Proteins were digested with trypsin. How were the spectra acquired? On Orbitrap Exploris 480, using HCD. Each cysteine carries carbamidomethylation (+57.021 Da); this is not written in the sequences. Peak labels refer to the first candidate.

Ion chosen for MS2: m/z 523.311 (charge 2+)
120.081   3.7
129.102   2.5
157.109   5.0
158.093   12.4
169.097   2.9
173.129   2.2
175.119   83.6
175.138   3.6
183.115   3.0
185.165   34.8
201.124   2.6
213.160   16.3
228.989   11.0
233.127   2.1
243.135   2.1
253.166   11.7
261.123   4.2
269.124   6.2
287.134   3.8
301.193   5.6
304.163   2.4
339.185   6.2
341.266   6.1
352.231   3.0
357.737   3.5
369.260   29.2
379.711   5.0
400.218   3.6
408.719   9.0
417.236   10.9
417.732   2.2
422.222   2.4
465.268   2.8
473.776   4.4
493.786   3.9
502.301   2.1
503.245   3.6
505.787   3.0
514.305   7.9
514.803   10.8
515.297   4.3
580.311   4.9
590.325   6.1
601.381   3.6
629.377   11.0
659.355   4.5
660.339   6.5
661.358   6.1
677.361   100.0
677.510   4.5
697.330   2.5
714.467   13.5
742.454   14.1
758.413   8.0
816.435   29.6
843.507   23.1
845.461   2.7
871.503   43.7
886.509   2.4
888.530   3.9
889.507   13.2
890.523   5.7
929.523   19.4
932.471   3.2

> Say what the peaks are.
| m/z | ion |
|---|---|
| 175.119 | y1 |
| 304.163 | y2 |
| 580.311 | y4 |
| 677.361 | y5 |
| 339.185 | y5 2+ |
| 417.236 | y6 2+ |
| 473.776 | y7 2+ |
| 213.160 | b2 |
| 369.260 | b3 |
| 629.377 | b5 |
| 742.454 | b6 |
| 871.503 | b7 |
| 157.109 | y1-H2O |
| 158.093 | y1-NH3 |
| 287.134 | y2-NH3 |
| 400.218 | y3-NH3 |
| 659.355 | y5-H2O |
| 660.339 | y5-NH3 |
| 816.435 | y6-NH3 |
| 408.719 | y6-NH3 2+ |
| 929.523 | y7-NH3 |
| 465.268 | y7-NH3 2+ |
| 352.231 | b3-NH3 |
| 185.165 | a2 |
| 341.266 | a3 |
| 601.381 | a5 |
| 714.467 | a6 |
| 843.507 | a7 |
| 514.305 | p-H2O 2+ |
| 514.803 | p-NH3 2+ |
| 233.127 | PY-CO internal |
| 243.135 | LE internal |
| 261.123 | PY internal |

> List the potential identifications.
VLRPYLER (0.99)